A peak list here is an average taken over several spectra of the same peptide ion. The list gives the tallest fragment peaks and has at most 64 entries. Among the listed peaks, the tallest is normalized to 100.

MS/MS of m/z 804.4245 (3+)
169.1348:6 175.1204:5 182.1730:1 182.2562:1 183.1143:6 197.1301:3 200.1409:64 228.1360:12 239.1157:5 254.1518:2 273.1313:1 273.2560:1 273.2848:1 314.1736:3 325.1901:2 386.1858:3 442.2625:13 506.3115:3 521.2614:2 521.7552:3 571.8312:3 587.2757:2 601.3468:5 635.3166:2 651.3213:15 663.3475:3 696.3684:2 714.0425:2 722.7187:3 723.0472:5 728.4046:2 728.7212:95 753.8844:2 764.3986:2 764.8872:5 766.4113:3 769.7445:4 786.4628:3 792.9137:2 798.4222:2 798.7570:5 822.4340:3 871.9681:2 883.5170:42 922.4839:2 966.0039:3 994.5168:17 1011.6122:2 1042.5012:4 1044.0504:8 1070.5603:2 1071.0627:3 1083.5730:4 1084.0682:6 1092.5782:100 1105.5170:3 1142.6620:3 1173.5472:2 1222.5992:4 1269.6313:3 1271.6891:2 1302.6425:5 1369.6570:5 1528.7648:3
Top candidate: NIPVGSTVHNVEMKPGKGGQLAR with a sodium ion in place of a proton (+21.982 Da) (unlocalised)
How sure: 0.99
From protein: Large ribosomal subunit protein uL2 (rplB, P60422)
Protein positions: 134-156
Annotation: 169.1348 int. PV-28 | 175.1204 y1 | 197.1301 int. PV | 200.1409 a2 | 228.1360 b2 | 254.1518 int. PVG | 325.1901 b3 | 442.2625 y9^2 | 506.3115 y10^2 | 571.8312 y11^2 | 601.3468 y6 | 635.3166 b12^2 | 696.3684 y20^3 | 728.7212 y21^3 | 764.8872 b14^2 | 766.4113 y22^3 | 786.4628 y8 | 798.4222 prec-18^3 | 798.7570 prec-17^3 | 822.4340 y15^2 | 871.9681 y16^2 | 883.5170 y9 | 922.4839 y17^2 | 966.0039 y18^2 | 994.5168 y19^2 | 1011.6122 y10 | 1044.0504 y20^2 | 1083.5730 b21^2 | 1084.0682 y21-17^2 | 1092.5782 y21^2 | 1142.6620 y11 | 1269.6313 b12 | 1528.7648 b14

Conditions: The sample comes from Escherichia coli. MS2 fragmentation method: HCD.